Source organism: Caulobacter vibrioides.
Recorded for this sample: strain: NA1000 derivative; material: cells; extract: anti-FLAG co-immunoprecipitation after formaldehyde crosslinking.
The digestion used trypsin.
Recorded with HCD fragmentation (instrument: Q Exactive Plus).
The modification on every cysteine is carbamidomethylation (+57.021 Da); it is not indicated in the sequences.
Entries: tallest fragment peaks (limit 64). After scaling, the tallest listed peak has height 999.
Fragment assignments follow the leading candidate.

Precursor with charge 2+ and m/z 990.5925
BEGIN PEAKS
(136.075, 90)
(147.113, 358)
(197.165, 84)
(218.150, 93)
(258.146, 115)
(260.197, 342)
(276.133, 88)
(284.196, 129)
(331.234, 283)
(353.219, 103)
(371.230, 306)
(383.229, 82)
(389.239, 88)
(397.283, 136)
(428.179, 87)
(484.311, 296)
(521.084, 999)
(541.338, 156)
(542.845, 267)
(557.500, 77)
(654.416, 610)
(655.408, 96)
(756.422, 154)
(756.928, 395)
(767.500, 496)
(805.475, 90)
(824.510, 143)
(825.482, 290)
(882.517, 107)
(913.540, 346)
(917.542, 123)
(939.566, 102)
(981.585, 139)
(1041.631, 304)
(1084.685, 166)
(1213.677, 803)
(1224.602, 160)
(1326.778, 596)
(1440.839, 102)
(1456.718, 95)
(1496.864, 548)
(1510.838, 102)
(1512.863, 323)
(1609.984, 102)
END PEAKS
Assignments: y1 (147.113), y2 (218.150), y3 (331.234), y9 (913.540), y10 (1041.631), y12 (1213.677), y13 (1326.778), y15 (1496.864), y16 (1609.984), y16++ (805.475), b2 (258.146), b3 (371.230), b4 (484.311), b5 (541.338), b6 (654.416), b7 (767.500), b8 (824.510), b9 (939.566), b16++ (825.482), b18++ (917.542), b3-H2O (353.219), parent-H2O++ (981.585), internal LLG (284.196), internal PITA (383.229), internal LLGI (397.283)
Hits:
#1 KELLGIIGDKPITAAELAK	very strong, 99%
PTMs: none; Theoretical neutral mass: 1979.1667 Da; Error: +1.9 ppm; Explained intensity: 64%; Species: Caulobacter vibrioides; Residues the ladder does not order: K1-E2, P11-E16